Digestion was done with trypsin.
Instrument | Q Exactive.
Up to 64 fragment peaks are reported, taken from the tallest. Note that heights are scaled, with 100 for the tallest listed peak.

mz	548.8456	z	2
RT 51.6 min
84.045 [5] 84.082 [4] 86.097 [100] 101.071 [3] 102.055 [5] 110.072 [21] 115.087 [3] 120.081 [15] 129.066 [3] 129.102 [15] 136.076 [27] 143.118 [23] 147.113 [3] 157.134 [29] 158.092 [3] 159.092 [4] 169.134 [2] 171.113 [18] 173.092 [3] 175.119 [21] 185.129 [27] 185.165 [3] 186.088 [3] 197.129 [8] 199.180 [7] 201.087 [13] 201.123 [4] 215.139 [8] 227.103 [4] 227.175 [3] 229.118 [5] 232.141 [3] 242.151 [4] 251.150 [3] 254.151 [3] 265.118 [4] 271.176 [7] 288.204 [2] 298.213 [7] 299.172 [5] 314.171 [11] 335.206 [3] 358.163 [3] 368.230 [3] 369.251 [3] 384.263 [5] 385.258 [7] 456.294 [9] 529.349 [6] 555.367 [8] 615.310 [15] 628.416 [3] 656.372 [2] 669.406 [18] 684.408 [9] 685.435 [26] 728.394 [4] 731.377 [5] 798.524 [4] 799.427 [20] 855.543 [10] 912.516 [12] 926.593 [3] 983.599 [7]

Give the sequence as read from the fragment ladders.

The neutral mass calculated from the precursor m/z 548.8456 and charge 2+ is 1095.677 Da.

Take water plus a proton (19.018) as the start and read the y series from the C-terminus:
y1 175.119: +156.101 = R
y2 288.204: +113.085 = L/I
y4 529.349: +241.145 = maybe L/I + Q; order not shown
y5 628.416: +99.067 = V
y6 685.435: +57.019 = G
y7 798.524: +113.089 = L/I
y8 855.543: +57.019 = G
y9 926.593: +71.050 = A
y10 983.599: +57.006 = G
Final y -> MH+: 113.08 = L/I

b series (read from the N-terminus; start 1.007, a proton):
b2 171.113: +170.106 = maybe A + V, or G + L/I; order not shown
b3 242.151: +71.038 = A
b4 299.172: +57.021 = G

Together the steps give LGAGLGV{241.145}LR, with each open stretch written as its mass. Mass does not tell L from I, so L stands for either.

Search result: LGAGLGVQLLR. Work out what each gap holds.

241.145 = QL (calculated 241.143)
The whole peptide comes to 1095.676 Da, against 1095.677 measured.

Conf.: 99%
Peaks accounted for:
m/z 175.119: y1+
m/z 288.204: y2+
m/z 529.349: y4+
m/z 628.416: y5+
m/z 685.435: y6+
m/z 798.524: y7+
m/z 855.543: y8+
m/z 926.593: y9+
m/z 983.599: y10+
m/z 171.113: b2+
m/z 242.151: b3+
m/z 299.172: b4+
m/z 158.092: y1-NH3+
m/z 271.176: y2-NH3+
m/z 384.263: y3-NH3+
m/z 143.118: a2+
m/z 186.088: internal GAG
m/z 84.045: Q-NH3 immonium
m/z 86.097: L/I immonium
m/z 101.071: Q immonium
Probable co-eluting peptide: ALLDEVAPLR [z=2] - b2+ 185.129, b3+ 298.213, y3+ 385.258, y4+ 456.294, y5+ 555.367, y6+ 684.408, y8+ 912.516